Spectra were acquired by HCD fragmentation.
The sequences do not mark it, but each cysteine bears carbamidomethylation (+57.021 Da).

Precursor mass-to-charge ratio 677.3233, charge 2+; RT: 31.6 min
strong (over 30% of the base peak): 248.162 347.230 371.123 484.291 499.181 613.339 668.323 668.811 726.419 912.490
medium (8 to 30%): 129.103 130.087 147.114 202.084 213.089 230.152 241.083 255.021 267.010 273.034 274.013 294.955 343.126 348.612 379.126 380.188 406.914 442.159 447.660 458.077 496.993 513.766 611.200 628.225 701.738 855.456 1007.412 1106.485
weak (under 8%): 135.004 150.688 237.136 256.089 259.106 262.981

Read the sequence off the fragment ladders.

Precursor neutral mass is 1352.632 Da (m/z 677.3233, charge state 2+).

Take water plus a proton (19.018) as the start and read the y series from the C-terminus:
y1 147.114: +128.096 = K
y2 248.162: +101.048 = T
y3 347.230: +99.068 = V
y4 484.291: +137.061 = H
y5 613.339: +129.048 = E
y6 726.419: +113.080 = L/I
y7 855.456: +129.037 = E
y8 912.490: +57.034 = G
Gap between the last y ion and the whole peptide (MH+): 441.15 = an open gap

The b ladder begins at 1.007 (a proton) and is read from the N-terminus:
b ion 241.083: +240.076 = an open gap
b ion 442.159: +201.076 = maybe N + S; order not shown
b ion 499.181: +57.022 = G
b ion 628.225: +129.044 = E
b ion 1007.412: +379.187 = an open gap
b ion 1106.485: +99.073 = V
Last b ion to MH+ minus water: 229.14 = maybe K + T; order not shown

Together the steps give {240.076}{201.076}GELEHVTK, with each open stretch written as its mass. L = Leu or Ile.

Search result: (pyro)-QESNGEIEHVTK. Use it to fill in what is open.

- (pyro)-QE: calculated 240.075, observed 240.076
- SN: calculated 201.075, observed 201.076
Total: 1352.621 Da calculated, 1352.632 Da from the precursor.

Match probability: 99%
What each peak is: y1+ +K (147.114); y2+ +T (248.162); y3+ +V (347.230); y4+ +H (484.291); y5+ +E (613.339); y6+ +I (726.419); y7+ +E (855.456); y8+ +G (912.490); y9++ +N (513.766); b2+ +(pyro)-QE (241.083); b4+ +SN (442.159); b5+ +G (499.181); b6+ +E (628.225); b9+ +IEH (1007.412); b10+ +V (1106.485); y1-H2O+ (129.103); y1-NH3+ (130.087); y2-H2O+ (230.152); b6-NH3+ (611.200); a2+ (213.089); parent-H2O++ (668.323); parent-NH3++ (668.811); internal-SN (202.084); internal-HV (237.136); internal-SNG (259.106)